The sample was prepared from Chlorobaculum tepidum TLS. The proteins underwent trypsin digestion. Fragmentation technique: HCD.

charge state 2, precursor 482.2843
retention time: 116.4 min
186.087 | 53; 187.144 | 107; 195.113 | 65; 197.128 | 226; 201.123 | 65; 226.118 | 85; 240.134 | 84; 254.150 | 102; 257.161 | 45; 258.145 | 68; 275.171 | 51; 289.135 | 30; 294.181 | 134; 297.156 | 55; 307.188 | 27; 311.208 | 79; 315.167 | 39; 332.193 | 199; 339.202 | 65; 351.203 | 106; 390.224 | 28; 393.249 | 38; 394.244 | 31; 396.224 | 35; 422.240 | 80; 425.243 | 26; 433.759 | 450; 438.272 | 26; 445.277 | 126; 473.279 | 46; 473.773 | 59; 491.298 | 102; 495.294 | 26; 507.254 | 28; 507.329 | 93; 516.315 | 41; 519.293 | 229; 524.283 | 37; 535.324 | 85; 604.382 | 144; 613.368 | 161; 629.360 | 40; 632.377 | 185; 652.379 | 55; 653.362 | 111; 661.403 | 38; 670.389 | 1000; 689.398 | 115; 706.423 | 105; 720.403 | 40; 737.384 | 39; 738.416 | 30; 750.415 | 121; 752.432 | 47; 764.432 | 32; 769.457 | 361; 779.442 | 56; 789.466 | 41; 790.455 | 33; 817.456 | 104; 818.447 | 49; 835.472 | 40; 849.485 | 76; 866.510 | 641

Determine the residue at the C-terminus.
It is lysine (K).

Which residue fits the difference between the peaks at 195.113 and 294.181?
Taking the difference yields 99.068, in agreement with valine (V), residue mass 99.068.

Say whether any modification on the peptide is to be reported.
Negative.

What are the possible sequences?
PPVGPALGQK, 0.99

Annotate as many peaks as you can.
internal GQ 186.087, b2 195.113, internal PV 197.128, internal GPA 226.118, internal PVG 254.150, y2-H2O 257.161, y2-NH3 258.145, y2 275.171, b3 294.181, y6++ 307.188, y3-NH3 315.167, y3 332.193, internal GPAL 339.202, b4 351.203, internal PVGPA 422.240, y9-NH3++ 425.243, y9++ 433.759, y4 445.277, parent-H2O++ 473.279, parent-NH3++ 473.773, a6 491.298, y5 516.315, b6 519.293, internal PVGPAL 535.324, a7 604.382, y6 613.368, b7 632.377, y7-NH3 653.362, a8 661.403, y7 670.389, b8 689.398, y8-NH3 752.432, y8 769.457, a9 789.466, b9 817.456, y9-NH3 849.485, y9 866.510